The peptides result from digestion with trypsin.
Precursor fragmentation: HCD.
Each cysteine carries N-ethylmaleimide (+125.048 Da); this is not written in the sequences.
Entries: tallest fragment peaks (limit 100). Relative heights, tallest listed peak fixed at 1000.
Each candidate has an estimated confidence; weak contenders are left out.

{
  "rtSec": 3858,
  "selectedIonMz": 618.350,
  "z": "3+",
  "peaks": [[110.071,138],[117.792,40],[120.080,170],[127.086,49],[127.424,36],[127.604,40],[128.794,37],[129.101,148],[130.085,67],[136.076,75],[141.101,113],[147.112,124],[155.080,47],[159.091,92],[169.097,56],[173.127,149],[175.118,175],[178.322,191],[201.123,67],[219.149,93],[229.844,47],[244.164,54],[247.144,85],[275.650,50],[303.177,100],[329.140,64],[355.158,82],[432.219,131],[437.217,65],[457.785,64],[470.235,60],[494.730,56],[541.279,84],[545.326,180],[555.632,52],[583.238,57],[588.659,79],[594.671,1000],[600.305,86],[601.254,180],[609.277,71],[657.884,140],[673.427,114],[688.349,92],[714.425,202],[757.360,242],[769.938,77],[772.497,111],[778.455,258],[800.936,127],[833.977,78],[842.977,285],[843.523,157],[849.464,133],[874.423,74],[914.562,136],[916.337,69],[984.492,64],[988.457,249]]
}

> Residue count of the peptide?
It contains 18 residues.

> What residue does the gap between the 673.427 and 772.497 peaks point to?
The spacing comes out at 99.070. That corresponds to valine (V), residue mass 99.068.

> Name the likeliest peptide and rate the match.
#1 APEQLDSVVAAVKPTSLK 99%

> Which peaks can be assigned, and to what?
147.11  y1
545.33  y5
673.43  y6
772.50  y7
843.52  y8
914.56  y9
457.79  y9²⁺
657.88  y13²⁺
714.43  y14²⁺
778.46  y15²⁺
842.98  y16²⁺
594.67  y17³⁺
169.10  b2
129.10  y1-H2O
130.09  y1-NH3
769.94  y15-NH3²⁺
833.98  y16-H2O²⁺
141.10  a2
355.16  int PEQ